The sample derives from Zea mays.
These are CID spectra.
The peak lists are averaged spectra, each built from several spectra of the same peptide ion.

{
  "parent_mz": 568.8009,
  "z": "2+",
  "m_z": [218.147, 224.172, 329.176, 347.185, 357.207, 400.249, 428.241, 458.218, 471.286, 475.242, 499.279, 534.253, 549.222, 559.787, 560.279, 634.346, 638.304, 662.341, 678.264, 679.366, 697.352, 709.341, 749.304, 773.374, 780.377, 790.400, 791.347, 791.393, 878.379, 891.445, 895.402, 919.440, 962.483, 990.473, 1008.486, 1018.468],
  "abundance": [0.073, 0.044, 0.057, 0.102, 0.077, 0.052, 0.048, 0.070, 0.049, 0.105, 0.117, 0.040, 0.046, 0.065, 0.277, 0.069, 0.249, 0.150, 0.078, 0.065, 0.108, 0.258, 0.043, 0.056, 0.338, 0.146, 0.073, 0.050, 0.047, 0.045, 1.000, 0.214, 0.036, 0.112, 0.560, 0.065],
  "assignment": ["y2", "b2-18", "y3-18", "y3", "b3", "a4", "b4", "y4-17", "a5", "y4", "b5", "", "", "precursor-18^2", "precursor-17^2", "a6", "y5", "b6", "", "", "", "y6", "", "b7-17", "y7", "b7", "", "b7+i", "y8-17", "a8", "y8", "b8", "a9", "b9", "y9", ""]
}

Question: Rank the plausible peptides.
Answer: KLDAAYQEAK
Probability: 99%

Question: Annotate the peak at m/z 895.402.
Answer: It is y8 at m/z 895.402: the last 8 residues (DAAYQEAK), charge 1+.

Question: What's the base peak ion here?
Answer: m/z 895.402 corresponds to y8, i.e. the last 8 residues (DAAYQEAK), charge 1+.